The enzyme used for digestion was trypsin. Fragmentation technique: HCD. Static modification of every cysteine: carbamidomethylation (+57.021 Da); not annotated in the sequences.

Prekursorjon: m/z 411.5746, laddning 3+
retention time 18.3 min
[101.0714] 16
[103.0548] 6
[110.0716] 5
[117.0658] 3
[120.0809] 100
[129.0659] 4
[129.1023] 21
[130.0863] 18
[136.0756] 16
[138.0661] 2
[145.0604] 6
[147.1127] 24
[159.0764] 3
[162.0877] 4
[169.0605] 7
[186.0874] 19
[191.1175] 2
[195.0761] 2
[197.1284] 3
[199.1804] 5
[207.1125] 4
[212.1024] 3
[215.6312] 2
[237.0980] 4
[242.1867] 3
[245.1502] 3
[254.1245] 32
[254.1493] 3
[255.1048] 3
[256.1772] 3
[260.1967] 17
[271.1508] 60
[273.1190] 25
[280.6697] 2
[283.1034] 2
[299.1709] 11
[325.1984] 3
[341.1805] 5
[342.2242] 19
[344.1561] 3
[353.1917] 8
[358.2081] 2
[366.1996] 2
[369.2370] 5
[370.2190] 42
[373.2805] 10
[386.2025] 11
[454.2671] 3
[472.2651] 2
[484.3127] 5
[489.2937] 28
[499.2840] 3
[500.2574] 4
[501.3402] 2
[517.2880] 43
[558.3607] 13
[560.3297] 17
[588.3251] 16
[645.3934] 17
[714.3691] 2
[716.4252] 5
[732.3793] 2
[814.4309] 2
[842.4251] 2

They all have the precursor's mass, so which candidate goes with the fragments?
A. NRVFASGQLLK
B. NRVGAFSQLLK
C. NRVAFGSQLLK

Choice A, NRVFASGQLLK. The counts of b and y ions that match are 12 for A, 7 for B and 9 for C.

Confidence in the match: 0.99
Peak annotations: 101.0714 (imm(Q)), 117.0658 (internal SG-CO), 120.0809 (imm(F)), 129.1023 (y1-H2O+), 130.0863 (y1-NH3+), 145.0604 (internal SG), 147.1127 (y1+), 159.0764 (internal AS), 186.0874 (internal GQ), 242.1867 (y2-H2O+), 254.1245 (b2-NH3+), 256.1772 (internal RV), 260.1967 (y2+), 271.1508 (b2+), 273.1190 (internal SGQ), 299.1709 (internal GQL), 342.2242 (a3+), 344.1561 (internal ASGQ), 353.1917 (b3-NH3+), 370.2190 (b3+), 373.2805 (y3+), 386.2025 (internal SGQL), 484.3127 (y4-NH3+), 489.2937 (a4+), 500.2574 (b4-NH3+), 501.3402 (y4+), 517.2880 (b4+), 558.3607 (y5+), 560.3297 (a5+), 588.3251 (b5+), 645.3934 (y6+), 714.3691 (b7-H2O+), 716.4252 (y7+), 732.3793 (b7+), 842.4251 (b8-H2O+)